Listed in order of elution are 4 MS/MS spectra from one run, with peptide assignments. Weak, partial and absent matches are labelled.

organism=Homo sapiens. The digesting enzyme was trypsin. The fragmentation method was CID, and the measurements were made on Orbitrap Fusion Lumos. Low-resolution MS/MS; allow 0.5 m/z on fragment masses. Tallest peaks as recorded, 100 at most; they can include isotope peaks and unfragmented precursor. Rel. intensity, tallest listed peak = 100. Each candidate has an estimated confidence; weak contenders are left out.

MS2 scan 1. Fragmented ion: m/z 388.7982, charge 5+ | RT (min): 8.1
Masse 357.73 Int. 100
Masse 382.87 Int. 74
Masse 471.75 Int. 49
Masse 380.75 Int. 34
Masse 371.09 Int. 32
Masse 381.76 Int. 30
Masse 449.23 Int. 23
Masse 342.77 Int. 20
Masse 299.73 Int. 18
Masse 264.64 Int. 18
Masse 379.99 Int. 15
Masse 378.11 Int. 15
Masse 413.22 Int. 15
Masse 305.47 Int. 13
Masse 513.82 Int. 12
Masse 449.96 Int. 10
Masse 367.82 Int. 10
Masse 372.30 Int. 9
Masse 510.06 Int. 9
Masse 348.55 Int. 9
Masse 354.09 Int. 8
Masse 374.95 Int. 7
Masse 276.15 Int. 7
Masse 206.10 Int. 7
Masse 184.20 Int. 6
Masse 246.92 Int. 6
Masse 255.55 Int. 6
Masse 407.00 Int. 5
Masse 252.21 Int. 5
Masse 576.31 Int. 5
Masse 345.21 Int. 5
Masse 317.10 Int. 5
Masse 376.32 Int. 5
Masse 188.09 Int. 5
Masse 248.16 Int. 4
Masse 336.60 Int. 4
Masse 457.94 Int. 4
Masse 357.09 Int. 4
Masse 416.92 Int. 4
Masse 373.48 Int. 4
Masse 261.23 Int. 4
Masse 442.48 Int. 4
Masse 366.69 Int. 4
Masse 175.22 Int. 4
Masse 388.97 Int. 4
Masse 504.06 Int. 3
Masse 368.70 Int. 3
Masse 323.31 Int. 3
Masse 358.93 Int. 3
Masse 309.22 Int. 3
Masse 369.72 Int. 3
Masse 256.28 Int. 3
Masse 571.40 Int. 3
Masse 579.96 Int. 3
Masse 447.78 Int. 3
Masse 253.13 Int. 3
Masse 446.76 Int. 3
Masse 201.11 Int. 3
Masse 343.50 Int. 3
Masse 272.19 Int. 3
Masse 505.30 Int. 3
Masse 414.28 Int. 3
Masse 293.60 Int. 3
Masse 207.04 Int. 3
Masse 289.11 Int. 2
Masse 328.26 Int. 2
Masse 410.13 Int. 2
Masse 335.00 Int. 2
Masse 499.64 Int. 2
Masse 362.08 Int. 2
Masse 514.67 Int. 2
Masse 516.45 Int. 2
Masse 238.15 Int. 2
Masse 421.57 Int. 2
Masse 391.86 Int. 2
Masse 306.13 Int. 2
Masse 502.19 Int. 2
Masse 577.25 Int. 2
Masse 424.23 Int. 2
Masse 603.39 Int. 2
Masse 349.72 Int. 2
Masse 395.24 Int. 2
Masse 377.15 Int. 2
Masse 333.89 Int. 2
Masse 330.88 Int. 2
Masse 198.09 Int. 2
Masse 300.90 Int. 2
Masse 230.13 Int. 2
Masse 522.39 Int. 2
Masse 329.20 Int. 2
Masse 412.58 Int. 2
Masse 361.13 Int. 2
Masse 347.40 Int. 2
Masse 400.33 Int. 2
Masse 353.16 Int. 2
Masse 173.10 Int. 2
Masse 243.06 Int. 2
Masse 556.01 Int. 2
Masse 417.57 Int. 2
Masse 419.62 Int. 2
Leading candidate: no confident match

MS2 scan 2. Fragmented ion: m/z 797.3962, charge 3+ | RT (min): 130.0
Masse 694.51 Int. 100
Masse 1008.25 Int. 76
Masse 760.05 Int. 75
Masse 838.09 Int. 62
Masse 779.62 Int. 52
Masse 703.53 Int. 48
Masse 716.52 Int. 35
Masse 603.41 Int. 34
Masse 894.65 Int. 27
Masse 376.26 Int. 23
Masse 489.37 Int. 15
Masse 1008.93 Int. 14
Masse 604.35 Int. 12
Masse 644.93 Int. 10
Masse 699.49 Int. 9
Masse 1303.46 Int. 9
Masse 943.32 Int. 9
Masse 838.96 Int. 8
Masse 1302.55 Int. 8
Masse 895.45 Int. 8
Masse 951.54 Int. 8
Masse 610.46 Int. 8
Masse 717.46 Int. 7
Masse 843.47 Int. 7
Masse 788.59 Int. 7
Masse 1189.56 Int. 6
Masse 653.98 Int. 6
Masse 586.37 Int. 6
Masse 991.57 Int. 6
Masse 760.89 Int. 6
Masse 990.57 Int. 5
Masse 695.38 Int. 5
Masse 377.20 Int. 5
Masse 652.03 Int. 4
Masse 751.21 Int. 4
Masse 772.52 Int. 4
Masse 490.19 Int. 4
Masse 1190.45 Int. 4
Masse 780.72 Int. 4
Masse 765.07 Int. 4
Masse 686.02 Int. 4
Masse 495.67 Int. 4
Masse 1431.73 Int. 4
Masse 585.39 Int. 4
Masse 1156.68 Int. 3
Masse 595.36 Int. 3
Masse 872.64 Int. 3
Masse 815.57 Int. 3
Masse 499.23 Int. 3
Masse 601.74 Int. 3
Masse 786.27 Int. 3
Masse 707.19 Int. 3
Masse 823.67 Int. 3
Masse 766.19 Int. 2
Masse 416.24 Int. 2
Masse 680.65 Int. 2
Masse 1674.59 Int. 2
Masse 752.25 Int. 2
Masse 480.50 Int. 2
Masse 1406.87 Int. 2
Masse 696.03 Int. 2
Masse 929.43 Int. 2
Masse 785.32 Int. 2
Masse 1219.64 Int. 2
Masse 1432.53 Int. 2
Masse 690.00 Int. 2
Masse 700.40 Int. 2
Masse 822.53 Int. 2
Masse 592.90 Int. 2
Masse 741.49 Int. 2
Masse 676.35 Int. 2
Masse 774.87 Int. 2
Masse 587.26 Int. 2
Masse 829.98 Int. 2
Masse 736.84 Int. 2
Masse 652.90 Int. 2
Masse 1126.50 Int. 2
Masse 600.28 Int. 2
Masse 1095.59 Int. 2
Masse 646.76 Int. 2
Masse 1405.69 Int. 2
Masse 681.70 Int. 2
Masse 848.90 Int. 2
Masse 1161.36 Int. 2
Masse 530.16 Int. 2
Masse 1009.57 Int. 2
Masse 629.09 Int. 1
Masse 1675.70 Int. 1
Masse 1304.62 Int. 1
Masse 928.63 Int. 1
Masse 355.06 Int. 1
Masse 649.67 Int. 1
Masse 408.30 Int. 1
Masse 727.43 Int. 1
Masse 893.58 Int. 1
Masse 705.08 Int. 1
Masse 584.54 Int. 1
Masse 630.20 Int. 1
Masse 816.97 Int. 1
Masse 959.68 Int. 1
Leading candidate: no reliable match

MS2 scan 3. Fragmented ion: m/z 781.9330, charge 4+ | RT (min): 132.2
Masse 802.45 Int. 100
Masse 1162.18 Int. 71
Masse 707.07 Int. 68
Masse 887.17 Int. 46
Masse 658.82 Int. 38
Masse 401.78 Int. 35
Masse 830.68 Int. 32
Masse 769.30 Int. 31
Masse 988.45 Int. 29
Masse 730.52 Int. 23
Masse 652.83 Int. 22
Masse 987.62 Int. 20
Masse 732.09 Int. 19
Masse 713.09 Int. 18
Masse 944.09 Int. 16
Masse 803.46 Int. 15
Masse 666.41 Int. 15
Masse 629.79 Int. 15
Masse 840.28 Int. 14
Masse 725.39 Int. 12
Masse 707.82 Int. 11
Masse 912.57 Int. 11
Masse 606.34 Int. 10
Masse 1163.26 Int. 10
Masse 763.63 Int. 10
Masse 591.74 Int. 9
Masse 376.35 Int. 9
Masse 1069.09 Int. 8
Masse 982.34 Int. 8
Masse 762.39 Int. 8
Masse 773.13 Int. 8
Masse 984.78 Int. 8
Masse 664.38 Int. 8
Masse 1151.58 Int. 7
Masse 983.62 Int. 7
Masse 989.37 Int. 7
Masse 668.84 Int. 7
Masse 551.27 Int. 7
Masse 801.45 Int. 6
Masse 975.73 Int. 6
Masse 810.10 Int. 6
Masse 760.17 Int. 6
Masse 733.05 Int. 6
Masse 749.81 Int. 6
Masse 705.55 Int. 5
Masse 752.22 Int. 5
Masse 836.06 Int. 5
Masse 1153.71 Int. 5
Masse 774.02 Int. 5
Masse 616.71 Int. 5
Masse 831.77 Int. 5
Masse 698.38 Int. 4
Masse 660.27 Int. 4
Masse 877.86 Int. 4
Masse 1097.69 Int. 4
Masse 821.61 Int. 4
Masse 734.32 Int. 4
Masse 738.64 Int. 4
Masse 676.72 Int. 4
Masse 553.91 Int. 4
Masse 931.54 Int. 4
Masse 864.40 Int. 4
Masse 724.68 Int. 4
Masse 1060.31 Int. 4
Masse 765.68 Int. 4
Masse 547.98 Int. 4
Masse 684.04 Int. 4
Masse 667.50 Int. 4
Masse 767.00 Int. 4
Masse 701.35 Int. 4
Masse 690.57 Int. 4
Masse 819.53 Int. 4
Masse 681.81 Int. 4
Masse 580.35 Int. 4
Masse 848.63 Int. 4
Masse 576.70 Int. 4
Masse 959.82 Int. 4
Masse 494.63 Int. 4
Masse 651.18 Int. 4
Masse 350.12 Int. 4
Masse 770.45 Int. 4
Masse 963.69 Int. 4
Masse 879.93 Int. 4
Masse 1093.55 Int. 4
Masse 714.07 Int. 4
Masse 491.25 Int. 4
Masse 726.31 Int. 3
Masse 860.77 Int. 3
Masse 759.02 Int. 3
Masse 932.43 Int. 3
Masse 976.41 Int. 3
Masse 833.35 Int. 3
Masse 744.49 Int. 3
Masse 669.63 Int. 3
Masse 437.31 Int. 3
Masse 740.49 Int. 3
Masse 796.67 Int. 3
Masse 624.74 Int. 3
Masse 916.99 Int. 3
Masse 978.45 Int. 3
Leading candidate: unidentified

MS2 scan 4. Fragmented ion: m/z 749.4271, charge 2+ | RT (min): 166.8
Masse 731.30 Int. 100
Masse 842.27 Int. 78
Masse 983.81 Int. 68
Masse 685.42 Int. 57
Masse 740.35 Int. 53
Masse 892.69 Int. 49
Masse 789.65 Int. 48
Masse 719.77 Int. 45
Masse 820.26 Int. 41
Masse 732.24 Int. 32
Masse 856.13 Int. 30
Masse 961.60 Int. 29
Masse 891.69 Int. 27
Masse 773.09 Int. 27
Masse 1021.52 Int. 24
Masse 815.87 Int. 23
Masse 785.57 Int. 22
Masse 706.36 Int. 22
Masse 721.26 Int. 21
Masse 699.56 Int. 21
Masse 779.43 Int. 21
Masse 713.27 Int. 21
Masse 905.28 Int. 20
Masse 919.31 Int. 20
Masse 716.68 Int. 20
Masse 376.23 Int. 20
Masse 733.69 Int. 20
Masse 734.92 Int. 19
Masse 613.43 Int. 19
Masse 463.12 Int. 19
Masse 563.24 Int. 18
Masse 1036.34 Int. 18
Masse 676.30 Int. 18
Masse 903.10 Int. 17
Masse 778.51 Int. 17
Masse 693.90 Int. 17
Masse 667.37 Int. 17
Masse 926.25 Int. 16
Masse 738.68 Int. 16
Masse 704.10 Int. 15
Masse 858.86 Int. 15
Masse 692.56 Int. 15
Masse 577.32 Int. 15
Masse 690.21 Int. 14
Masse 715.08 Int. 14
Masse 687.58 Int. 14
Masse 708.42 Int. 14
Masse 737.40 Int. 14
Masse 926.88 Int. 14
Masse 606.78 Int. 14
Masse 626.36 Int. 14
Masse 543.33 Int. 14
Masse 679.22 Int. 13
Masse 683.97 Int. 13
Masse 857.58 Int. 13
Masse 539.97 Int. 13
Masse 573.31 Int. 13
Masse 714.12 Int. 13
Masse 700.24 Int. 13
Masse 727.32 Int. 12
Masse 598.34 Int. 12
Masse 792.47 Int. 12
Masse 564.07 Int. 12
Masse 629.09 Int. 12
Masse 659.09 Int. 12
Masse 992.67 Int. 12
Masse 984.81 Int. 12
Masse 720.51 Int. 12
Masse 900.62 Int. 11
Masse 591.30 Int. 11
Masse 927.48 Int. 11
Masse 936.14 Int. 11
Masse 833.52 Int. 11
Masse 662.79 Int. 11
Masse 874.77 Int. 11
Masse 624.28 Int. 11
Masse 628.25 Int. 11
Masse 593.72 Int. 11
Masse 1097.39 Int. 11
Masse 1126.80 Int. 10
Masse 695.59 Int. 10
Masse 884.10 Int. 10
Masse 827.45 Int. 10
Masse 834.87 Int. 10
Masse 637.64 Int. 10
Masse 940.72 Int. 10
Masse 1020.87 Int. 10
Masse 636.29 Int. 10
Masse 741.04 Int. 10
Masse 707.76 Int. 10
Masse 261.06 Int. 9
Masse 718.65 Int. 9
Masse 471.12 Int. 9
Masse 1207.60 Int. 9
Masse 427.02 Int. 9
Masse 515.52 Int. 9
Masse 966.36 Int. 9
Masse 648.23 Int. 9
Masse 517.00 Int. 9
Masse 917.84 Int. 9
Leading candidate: unassigned